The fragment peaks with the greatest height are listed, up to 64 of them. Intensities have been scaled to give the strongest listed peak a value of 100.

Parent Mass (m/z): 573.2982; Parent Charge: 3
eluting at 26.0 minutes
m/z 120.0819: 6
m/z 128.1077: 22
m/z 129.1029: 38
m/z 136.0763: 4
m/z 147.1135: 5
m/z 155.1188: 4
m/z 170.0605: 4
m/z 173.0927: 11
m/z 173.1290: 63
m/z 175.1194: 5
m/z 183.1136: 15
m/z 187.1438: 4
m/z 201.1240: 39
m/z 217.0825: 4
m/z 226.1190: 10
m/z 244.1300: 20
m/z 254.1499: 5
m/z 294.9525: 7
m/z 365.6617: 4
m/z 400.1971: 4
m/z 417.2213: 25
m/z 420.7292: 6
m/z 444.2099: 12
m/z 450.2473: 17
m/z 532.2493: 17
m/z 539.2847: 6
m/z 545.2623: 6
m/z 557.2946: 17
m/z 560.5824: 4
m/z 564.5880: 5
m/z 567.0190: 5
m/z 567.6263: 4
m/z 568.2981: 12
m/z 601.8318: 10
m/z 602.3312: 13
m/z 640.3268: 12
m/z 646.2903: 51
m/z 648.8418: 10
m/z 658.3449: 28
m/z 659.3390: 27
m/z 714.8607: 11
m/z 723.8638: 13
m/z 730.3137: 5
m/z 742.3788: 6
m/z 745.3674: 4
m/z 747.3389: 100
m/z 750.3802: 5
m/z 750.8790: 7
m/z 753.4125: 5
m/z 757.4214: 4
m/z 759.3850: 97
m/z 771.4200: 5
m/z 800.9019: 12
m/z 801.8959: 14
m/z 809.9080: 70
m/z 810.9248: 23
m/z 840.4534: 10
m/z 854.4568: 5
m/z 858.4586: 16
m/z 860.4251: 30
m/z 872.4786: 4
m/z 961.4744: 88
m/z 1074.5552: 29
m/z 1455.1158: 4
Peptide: TGNKN[Deamidated]KITITNDQNR
Conf.: 0.90
Close rivals: TGN[Deamidated]KNKITITNDQNR, 0.10
Modifications: deamidation on N5 | Elemental formula: C69H120N24O27 | Monoisotopic mass: 1716.8755 Da | Precursor error: -1.6 ppm | Matched intensity: 39% | Measured neutral mass: 1716.873 Da | Order not shown by the fragments: T1-K4, Q13-N14
Fragment assignments, assuming the first: 175.1194 y1, 365.6617 y6-NH3^2, 400.1971 y3-NH3, 417.2213 y3, 420.7292 b8-H2O^2, 444.2099 int(ITND), 532.2493 y4, 567.6263 precursor-NH3^3, 601.8318 y10^2, 602.3312 y10^2 iso1, 646.2903 y5, 659.3390 y11^2, 730.3137 y6-NH3, 747.3389 y6, 757.4214 b7, 840.4534 b8-H2O, 860.4251 y7, 961.4744 y8, 1074.5552 y9

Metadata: The sample is from Homo sapiens. Fragmentation | HCD.